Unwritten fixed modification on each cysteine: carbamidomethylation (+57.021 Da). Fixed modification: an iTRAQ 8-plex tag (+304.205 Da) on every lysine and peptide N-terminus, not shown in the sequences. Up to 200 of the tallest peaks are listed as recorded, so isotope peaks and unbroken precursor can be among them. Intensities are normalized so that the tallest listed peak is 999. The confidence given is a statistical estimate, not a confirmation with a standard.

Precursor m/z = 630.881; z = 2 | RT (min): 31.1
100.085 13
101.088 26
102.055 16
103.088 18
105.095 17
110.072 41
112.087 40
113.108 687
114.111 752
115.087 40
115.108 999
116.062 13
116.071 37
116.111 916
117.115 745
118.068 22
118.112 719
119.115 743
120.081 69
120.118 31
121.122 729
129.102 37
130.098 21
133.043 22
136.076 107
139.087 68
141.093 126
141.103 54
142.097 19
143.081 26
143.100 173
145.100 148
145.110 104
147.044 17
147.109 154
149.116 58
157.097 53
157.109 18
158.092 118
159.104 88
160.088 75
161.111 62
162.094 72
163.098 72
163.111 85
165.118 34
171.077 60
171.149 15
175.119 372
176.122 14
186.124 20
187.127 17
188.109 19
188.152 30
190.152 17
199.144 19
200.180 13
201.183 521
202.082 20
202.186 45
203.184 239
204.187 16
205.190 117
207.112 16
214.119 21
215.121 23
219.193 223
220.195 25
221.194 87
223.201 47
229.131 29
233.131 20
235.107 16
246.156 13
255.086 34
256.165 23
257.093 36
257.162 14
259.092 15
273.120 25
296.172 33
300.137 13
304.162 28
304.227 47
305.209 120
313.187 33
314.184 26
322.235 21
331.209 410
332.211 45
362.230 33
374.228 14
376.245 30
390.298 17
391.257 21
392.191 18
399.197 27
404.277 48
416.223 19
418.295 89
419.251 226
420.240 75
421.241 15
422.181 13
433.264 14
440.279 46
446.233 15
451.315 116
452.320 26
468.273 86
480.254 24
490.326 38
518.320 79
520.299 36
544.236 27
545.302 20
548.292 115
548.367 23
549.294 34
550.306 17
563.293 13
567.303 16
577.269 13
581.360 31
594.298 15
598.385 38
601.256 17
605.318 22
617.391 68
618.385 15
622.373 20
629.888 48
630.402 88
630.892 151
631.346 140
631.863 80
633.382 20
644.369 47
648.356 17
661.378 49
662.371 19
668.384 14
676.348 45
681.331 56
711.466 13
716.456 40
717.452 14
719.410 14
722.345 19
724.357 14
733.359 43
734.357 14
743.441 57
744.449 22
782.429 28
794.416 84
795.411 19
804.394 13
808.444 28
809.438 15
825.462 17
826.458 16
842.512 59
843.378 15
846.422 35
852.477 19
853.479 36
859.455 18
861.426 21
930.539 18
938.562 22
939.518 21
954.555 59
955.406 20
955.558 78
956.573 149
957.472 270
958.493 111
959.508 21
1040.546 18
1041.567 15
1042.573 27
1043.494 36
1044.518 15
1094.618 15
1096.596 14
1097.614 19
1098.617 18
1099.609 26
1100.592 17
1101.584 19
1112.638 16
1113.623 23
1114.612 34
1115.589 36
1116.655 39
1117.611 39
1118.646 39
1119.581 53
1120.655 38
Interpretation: NVVVVDGVR
Confidence in the match: near certain
Not ruled out: n/a
Mods: only the fixed ones | Formula: C48[13C]7H97N16[15N]O16 | Share of listed intensity explained: 52% | Bonds covered: 7 of 8 | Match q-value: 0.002
Fragment matches:
imm. R-NH3 112.087
tag reporter 113.108
tag reporter 114.111
tag reporter 115.108
tag reporter 116.111
tag reporter 117.115
tag reporter 118.112
tag reporter 119.115
tag reporter 120.118
tag reporter 121.122
y1-H2O 157.109
y1-NH3 158.092
y1 175.119
y1 M+1 176.122
y2-NH3 257.162
intact tag 305.209
y3-NH3 314.184
y3 331.209
y3 M+1 332.211
a1 391.257
b1 419.251
y4 446.233
a2 490.326
b2 518.320
y5 545.302
b3 617.391
parent-NH3^2+ 622.373
y6 644.369
b4 716.456
y7 743.441
y7 M+1 744.449
y8 842.512
b6 930.539

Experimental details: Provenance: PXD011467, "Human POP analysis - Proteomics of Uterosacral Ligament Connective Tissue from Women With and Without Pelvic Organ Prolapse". Sample origin: Homo sapiens. Experimental condition: material: uterosacral ligament connective tissue. Digest: trypsin. Acquired on Q Exactive.